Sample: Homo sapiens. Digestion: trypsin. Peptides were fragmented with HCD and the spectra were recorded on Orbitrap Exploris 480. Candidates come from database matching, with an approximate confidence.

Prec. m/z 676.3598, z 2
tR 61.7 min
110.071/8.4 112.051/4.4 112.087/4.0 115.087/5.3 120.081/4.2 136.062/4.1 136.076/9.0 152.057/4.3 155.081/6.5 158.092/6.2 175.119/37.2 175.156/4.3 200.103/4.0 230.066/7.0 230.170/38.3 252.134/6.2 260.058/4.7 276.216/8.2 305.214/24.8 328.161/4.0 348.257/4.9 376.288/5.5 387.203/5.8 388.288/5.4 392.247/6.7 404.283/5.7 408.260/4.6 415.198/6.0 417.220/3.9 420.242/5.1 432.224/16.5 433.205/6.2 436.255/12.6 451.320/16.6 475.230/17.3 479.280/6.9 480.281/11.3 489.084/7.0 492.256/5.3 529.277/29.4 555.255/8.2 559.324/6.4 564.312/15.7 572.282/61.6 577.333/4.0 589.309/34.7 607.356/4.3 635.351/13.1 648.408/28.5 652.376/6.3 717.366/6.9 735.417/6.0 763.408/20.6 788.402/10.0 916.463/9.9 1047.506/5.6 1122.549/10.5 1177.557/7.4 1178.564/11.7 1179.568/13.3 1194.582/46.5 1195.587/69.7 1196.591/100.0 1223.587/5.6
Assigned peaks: {"175.12": "y1 +R", "492.26": "y4 +PGY", "589.31": "y5 +P", "717.37": "y6 +Q", "788.40": "y7 +A", "916.46": "y8 +Q", "436.26": "b1 +[TMTpro]-M", "564.31": "b2 +Q", "635.35": "b3 +A", "763.41": "b4 +Q", "158.09": "y1-NH3", "475.23": "y4-NH3", "572.28": "y5-NH3", "408.26": "a1", "607.36": "a3", "735.42": "a4", "252.13": "int. PPG", "328.16": "int. QAQ", "415.20": "int. PPGY", "112.09": "imm R-NH3", "136.08": "imm Y", "305.21": "whole tag"}
ID: [TMTpro]-MQAQPPGYR
Reliability: 0.99
Mods: a TMTpro tag on the N-terminus
Share of listed intensity explained: 36%
Bonds covered: 6 of 8
Source protein: Lysosomal acid phosphatase (ACP2, P11117)